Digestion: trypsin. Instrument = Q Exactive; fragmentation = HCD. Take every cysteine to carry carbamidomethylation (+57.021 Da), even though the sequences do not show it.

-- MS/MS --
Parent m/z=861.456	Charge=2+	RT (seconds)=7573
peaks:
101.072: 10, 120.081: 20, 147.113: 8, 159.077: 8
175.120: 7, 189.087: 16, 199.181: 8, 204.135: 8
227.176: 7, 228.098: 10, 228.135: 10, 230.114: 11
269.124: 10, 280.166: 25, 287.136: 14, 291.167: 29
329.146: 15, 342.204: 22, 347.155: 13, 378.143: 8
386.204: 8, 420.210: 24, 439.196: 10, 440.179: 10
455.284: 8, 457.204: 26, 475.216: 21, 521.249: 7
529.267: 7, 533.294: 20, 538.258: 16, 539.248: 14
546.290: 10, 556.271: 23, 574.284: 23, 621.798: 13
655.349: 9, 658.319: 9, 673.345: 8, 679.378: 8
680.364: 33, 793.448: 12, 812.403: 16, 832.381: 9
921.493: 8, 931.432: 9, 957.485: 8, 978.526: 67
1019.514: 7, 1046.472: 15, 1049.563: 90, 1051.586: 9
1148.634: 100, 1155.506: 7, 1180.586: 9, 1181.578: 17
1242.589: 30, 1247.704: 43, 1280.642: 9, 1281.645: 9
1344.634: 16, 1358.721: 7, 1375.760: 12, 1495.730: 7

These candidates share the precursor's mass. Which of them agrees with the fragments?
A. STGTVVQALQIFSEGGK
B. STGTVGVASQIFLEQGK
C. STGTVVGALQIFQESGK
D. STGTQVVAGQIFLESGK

Choose D, STGTQVVAGQIFLESGK. Matches among the b and y ions: 8 for A, 7 for B, 9 for C and 16 for D.

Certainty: 0.99
Matched peaks: 101.072 [Imm-Q], 120.081 [Imm-F], 147.113 [y1], 159.077 [internal TG], 189.087 [b2], 204.135 [y2], 228.098 [b3-18], 228.135 [internal QV], 230.114 [internal TQ], 269.124 [internal GTQ-18], 287.136 [internal GTQ], 291.167 [y3], 329.146 [b4-18], 347.155 [b4], 386.204 [internal GTQV], 420.210 [y4], 457.204 [b5-18], 475.216 [b5], 533.294 [y5], 546.290 [a6], 556.271 [b6-18], 574.284 [b6], 655.349 [b7-18], 679.378 [y13-18^2], 680.364 [y6], 793.448 [y7], 978.526 [y9], 1049.563 [y10], 1148.634 [y11], 1247.704 [y12], 1375.760 [y13]